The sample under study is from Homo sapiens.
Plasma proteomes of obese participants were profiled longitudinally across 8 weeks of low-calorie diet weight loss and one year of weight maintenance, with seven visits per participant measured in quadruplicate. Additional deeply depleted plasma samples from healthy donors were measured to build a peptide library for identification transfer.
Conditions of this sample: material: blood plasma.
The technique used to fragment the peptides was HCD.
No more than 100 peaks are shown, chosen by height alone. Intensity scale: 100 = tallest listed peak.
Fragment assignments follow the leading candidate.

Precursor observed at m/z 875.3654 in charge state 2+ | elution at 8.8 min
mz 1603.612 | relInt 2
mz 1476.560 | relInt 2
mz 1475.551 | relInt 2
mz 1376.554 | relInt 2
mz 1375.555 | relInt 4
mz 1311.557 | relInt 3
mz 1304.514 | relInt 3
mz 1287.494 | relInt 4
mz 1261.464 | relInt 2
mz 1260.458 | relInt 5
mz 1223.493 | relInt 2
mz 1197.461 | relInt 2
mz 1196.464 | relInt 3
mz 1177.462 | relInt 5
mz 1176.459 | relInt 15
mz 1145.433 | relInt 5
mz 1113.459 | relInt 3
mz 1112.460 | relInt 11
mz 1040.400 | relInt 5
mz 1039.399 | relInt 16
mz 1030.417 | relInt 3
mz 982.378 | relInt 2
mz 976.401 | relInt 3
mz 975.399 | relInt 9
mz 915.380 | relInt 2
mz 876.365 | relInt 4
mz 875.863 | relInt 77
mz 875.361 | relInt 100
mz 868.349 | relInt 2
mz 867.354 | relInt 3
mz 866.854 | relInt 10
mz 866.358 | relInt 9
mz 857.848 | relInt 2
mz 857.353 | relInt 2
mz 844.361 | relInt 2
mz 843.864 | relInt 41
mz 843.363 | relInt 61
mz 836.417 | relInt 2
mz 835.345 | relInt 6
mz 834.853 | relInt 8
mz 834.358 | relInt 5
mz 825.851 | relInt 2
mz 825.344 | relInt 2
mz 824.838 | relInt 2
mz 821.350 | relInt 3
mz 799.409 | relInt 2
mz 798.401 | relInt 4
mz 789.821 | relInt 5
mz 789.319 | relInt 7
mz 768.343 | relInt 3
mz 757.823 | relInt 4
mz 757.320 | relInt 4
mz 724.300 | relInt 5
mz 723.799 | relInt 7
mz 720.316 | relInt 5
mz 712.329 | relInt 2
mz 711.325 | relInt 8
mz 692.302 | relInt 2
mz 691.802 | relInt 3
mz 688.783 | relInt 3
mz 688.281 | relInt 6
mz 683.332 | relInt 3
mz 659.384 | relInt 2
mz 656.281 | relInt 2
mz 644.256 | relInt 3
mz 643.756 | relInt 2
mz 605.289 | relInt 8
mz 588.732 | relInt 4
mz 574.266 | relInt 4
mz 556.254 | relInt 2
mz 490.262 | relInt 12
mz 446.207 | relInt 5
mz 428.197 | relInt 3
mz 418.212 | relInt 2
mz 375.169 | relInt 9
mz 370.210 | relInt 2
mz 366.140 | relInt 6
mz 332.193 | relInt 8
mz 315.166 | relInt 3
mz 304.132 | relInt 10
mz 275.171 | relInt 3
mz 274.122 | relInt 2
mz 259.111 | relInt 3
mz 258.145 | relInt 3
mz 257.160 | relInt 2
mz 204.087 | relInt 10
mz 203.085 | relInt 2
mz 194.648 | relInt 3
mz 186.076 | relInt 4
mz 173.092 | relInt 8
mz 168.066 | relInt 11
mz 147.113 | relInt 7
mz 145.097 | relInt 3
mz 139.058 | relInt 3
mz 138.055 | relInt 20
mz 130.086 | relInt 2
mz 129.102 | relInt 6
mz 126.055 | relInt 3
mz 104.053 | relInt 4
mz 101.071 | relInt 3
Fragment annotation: 147.113 [y1 +K], 275.171 [y2 +Q], 332.193 [y3 +G], 490.262 [y5 +GT], 605.289 [y6 +D], 720.316 [y7 +D], 982.378 [y9 +M(+15.99)D], 1039.399 [y10 +G], 1176.459 [y11 +H], 588.732 [y11^2], 1304.514 [y12 +Q], 1375.555 [y13 +A], 688.281 [y13^2], 723.799 [y14^2 +A], 789.319 [y15^2 +M], 824.838 [y16^2 +A], 173.092 [b2 +TA], 304.132 [b3 +M], 375.169 [b4 +A], 446.207 [b5 +A], 574.266 [b6 +Q], 711.325 [b7 +H], 768.343 [b8 +G], 915.380 [b9 +M(+15.99)], 1030.417 [b10 +D], 1145.433 [b11 +D], 1260.458 [b12 +D], 1475.551 [b15 +GTG], 1603.612 [b16 +Q], 129.102 [y1-H2O], 130.086 [y1-NH3], 257.160 [y2-H2O], 258.145 [y2-NH3], 315.166 [y3-NH3], 975.399 [y10-CH4SO], 1112.460 [y11-CH4SO], 1287.494 [y12-NH3], 643.756 [y12-H2O^2], 1311.557 [y13-CH4SO], 656.281 [y13-CH4SO^2], 691.802 [y14-CH4SO^2], 757.320 [y15-CH4SO^2], 428.197 [b5-H2O], 556.254 [b6-H2O], 1196.464 [b12-CH4SO], 145.097 [a2], 418.212 [a5], 683.332 [a7], 843.363 [p-CH4SO^2], 866.358 [p-H2O^2], 875.361 [p^2], 203.085 [internal-AM], 274.122 [internal-AMA], 101.071 [immonium Q], 104.053 [immonium M], 644.256 [y12-H2O^2 isotope], 688.783 [y13^2 isotope], 692.302 [y14-CH4SO^2 isotope], 712.329 [b7 isotope], 724.300 [y14^2 isotope], 757.823 [y15-CH4SO^2 isotope], 789.821 [y15^2 isotope], 825.344 [y16^2 isotope], 825.851 [y16^2 2nd isotope], 843.864 [p-CH4SO^2 isotope], 844.361 [p-CH4SO^2 2nd isotope], 866.854 [p-H2O^2 isotope], 867.354 [p-H2O^2 2nd isotope], 875.863 [p^2 isotope], 876.365 [p^2 2nd isotope], 976.401 [y10-CH4SO isotope], 1040.400 [y10 isotope], 1113.459 [y11-CH4SO isotope], 1177.462 [y11 isotope], 1197.461 [b12-CH4SO isotope], 1261.464 [b12 isotope], 1376.554 [y13 isotope], 1476.560 [b15 isotope]
Peptide: TAMAAQHGM(+15.99)DDDGTGQK
Posterior probability: 0.99
PTMs: oxidation on M9
Calculated mass: 1748.7094 Da
Matched intensity: 85%
Backbone bonds with an ion: 15 of 16
Source protein: Gelsolin (GSN, P06396)
Protein's organism: Homo sapiens
Neutral mass: 1748.716 Da
Order not fixed by the main ion series: G13-T14